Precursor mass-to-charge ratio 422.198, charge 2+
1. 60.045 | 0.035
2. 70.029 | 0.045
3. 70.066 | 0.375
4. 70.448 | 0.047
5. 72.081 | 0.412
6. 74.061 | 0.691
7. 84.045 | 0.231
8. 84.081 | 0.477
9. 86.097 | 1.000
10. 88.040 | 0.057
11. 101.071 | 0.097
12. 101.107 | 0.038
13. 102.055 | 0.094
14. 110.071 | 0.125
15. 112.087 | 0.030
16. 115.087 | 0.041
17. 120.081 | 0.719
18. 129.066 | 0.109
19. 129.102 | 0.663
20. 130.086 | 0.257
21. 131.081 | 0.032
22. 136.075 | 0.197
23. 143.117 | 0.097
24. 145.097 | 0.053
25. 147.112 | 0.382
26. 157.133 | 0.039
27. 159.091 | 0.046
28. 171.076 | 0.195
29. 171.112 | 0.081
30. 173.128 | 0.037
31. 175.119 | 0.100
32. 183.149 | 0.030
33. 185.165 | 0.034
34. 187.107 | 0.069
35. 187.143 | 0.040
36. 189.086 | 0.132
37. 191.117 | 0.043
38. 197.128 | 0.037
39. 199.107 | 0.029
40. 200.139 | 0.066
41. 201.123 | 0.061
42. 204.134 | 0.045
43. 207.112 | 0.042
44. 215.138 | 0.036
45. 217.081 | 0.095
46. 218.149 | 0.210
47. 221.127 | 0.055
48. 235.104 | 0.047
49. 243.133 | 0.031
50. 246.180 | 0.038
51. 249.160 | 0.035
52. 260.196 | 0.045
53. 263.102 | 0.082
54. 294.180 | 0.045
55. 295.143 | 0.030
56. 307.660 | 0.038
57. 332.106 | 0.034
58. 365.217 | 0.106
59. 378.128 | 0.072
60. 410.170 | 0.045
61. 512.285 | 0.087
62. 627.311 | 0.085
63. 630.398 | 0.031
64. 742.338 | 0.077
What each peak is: 147.112 -> y1 +K; 218.149 -> y2 +A; 365.217 -> y3 +F; 512.285 -> y4 +F; 627.311 -> y5 +D; 742.338 -> y6 +D; 217.081 -> b2 +TD; 332.106 -> b3 +D; 129.102 -> y1-H2O; 130.086 -> y1-NH3; 200.139 -> y2-H2O; 201.123 -> y2-NH3; 74.061 -> a1; 189.086 -> a2; 378.128 -> DDF internal; 410.170 -> DFF internal; 84.081 -> imm. K-NH3; 88.040 -> imm. D; 101.107 -> imm. K; 120.081 -> imm. F
Shortlist:
#1 TDDFFAK (confident)
Explained intensity: 50%
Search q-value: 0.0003
Measured neutral mass: 842.381 Da

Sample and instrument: The sample was digested using trypsin. Instrument: Q Exactive Plus; fragmentation: HCD.